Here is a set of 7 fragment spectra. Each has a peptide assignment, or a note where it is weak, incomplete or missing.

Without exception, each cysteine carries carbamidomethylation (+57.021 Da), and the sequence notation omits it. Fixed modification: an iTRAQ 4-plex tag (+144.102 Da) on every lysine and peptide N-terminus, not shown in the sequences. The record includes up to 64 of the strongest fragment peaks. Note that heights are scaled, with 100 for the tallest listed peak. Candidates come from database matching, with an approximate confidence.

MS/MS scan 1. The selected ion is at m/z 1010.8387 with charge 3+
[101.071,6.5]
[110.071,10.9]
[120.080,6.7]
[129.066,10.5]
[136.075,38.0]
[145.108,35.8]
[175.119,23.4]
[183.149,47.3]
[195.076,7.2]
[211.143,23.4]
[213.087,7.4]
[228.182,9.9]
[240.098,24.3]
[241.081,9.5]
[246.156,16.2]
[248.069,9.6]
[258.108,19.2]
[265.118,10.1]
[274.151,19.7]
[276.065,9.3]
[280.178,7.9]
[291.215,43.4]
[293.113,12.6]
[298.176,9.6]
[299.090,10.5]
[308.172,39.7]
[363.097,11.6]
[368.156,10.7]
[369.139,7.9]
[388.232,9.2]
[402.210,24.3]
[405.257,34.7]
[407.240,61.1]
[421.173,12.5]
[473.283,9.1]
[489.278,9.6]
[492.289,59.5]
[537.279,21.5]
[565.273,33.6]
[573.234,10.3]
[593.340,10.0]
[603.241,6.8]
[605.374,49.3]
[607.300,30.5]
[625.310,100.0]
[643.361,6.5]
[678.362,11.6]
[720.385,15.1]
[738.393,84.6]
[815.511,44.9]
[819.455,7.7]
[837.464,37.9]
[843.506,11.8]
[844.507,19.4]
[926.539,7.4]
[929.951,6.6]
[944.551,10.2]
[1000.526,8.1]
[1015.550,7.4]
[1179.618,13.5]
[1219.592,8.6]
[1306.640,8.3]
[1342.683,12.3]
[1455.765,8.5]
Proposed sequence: no confident match
Precursor neutral mass: 3029.494 Da

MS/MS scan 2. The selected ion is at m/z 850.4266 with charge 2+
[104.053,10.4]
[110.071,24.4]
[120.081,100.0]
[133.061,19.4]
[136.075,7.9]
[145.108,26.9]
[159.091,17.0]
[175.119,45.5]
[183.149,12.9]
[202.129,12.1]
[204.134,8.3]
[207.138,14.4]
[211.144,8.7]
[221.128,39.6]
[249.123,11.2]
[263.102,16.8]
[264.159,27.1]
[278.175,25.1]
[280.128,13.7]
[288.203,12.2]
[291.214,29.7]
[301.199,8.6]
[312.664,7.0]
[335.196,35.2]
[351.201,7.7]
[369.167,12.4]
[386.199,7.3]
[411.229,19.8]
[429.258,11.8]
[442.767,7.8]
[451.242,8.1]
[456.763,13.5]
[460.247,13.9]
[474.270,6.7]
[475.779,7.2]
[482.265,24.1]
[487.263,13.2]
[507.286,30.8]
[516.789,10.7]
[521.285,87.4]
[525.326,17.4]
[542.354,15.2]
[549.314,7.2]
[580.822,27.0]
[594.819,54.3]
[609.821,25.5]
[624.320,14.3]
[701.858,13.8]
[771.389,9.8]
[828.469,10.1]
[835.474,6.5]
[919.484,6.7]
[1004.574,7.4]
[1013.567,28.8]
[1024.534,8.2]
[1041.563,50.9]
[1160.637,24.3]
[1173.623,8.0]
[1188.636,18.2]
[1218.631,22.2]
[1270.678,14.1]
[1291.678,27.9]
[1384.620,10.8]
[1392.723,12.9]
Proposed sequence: no reliable match
Precursor neutral mass: 1698.839 Da

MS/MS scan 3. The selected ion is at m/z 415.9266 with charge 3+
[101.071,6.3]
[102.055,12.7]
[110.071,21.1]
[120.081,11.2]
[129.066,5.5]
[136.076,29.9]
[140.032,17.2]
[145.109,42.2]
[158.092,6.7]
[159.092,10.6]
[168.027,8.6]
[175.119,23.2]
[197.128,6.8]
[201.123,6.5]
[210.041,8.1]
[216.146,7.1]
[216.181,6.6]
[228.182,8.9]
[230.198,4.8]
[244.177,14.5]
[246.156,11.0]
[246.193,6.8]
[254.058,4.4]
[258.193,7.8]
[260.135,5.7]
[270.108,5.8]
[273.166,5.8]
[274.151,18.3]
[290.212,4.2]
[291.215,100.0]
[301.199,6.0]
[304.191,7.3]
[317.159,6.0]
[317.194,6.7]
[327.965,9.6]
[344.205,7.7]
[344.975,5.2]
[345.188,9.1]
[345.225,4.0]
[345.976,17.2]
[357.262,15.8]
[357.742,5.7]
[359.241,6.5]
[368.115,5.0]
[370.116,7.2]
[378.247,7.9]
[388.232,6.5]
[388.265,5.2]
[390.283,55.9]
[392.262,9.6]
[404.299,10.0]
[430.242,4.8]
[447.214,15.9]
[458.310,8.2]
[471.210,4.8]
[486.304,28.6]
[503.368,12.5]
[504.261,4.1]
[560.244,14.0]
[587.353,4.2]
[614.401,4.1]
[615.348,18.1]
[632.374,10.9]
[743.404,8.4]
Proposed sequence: VLEEQLVK
Est. probability: 0.95
Calculated monoisotopic mass: 1244.7584 Da; Matched intensity: 43%; Protein: Alpha-(1,6)-fucosyltransferase (Fut8, Q9WTS2); Position in protein: 85-92; Protein's organism: Mus musculus; Precursor neutral mass: 1244.758 Da
Peak annotations:
| m/z | ion |
|---|---|
| 291.215 | y1 |
| 390.283 | y2 |
| 145.109 | intact tag |
| 486.304 | b3 |
| 615.348 | b4 |
| 357.262 | b2 |
| 244.177 | b1 |
| 102.055 | imm(E) |
| 503.368 | y3 |
| 743.404 | b5 |
| 458.310 | a3 |
| 216.181 | a1 |
| 101.071 | imm(Q) |
| 587.353 | a4 |
| 614.401 | y4-NH3 |

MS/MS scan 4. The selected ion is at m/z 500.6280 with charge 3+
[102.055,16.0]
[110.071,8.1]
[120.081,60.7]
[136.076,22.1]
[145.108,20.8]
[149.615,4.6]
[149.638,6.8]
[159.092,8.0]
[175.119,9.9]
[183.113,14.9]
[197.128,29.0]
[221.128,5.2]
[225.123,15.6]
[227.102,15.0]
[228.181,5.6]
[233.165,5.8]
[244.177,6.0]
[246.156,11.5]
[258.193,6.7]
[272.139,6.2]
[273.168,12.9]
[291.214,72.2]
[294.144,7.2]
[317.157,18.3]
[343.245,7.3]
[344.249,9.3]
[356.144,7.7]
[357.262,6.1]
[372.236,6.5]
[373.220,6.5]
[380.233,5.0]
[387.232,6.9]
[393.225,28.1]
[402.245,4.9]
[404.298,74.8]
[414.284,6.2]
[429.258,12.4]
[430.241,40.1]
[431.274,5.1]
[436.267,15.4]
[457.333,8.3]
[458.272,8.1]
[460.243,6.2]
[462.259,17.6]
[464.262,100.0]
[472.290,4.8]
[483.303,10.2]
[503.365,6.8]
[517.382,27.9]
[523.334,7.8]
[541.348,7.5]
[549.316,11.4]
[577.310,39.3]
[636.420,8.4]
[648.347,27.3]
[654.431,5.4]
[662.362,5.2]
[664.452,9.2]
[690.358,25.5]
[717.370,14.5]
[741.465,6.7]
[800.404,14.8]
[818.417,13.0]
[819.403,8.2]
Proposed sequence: GDLFASTFLIK
Est. probability: 0.99
Calculated monoisotopic mass: 1498.8639 Da; Matched intensity: 42%; Protein: Rabankyrin-5 (Ankfy1, Q810B6); Position in protein: 300-310; Protein's organism: Mus musculus; Precursor neutral mass: 1498.862 Da
Peak annotations:
| m/z | ion |
|---|---|
| 404.298 | y2 |
| 291.214 | y1 |
| 120.081 | imm(F) |
| 430.241 | b3 |
| 577.310 | b4 |
| 517.382 | y3 |
| 648.347 | b5 |
| 145.108 | intact tag |
| 317.157 | b2 |
| 717.370 | b6-H2O |
| 818.417 | b7-H2O |
| 549.316 | a4 |
| 664.452 | y4 |
| 402.245 | a3 |

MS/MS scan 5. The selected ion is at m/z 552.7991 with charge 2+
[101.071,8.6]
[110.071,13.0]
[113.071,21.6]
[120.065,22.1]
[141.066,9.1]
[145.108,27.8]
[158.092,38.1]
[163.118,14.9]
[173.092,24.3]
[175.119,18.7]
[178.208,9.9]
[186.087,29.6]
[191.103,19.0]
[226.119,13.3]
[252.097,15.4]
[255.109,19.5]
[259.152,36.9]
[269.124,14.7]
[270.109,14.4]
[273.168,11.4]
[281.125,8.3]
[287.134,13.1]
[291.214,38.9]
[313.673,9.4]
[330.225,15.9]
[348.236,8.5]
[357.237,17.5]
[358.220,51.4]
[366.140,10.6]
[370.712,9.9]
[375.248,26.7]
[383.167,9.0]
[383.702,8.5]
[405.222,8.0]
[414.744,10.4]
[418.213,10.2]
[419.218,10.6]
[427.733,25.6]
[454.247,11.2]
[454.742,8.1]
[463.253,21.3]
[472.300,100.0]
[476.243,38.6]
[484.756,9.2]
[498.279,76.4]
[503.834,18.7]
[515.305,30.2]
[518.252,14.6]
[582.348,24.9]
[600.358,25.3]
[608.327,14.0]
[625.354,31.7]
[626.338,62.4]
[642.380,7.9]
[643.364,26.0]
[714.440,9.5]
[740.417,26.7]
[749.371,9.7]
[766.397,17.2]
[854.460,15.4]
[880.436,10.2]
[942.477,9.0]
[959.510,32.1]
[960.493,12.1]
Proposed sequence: unidentified
Precursor neutral mass: 1103.584 Da

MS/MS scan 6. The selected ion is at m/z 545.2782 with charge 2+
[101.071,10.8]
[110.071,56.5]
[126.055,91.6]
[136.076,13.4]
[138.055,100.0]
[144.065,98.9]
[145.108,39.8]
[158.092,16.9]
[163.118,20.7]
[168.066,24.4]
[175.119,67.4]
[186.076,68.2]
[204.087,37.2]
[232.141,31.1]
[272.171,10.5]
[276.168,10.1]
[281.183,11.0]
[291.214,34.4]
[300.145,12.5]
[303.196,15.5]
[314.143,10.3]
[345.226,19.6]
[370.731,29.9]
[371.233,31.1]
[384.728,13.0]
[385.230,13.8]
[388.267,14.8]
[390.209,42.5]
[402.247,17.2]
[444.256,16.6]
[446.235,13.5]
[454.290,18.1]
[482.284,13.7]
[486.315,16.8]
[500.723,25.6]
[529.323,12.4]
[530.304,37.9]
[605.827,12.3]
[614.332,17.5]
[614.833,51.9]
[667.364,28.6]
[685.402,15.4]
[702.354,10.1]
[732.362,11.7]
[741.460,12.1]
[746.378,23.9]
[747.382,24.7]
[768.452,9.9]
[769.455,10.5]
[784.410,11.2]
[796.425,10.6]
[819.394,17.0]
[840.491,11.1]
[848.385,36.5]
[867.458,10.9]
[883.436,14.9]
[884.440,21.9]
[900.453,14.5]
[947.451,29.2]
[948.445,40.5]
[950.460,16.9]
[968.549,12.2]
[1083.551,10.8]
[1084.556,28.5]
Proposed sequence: none found
Precursor neutral mass: 1088.542 Da

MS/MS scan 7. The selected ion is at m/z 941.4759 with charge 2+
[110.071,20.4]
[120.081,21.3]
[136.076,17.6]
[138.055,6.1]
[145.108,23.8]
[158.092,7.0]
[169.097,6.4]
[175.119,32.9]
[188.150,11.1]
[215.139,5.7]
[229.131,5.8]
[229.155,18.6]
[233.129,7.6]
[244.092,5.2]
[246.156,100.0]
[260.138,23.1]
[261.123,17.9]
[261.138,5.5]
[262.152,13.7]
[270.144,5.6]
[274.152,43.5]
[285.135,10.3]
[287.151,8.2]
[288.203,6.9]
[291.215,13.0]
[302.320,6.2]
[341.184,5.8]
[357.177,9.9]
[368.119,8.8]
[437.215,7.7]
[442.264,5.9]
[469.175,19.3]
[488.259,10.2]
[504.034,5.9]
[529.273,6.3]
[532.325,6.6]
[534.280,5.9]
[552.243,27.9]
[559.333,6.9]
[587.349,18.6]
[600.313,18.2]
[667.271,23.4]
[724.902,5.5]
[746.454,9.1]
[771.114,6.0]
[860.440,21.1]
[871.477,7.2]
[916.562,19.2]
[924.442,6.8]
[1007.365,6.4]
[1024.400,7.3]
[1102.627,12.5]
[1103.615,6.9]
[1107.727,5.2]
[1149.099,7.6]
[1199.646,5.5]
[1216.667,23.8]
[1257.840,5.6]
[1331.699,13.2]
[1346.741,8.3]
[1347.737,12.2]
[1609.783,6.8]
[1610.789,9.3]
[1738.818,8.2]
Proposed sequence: no reliable match
Precursor neutral mass: 1880.937 Da

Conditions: The origin of the sample is Mus musculus. Recorded for this sample: material: sperm; itraq mix: Cmtm4 knockout and wild type. Cleaved with trypsin. Measurements were performed with Q Exactive as the instrument.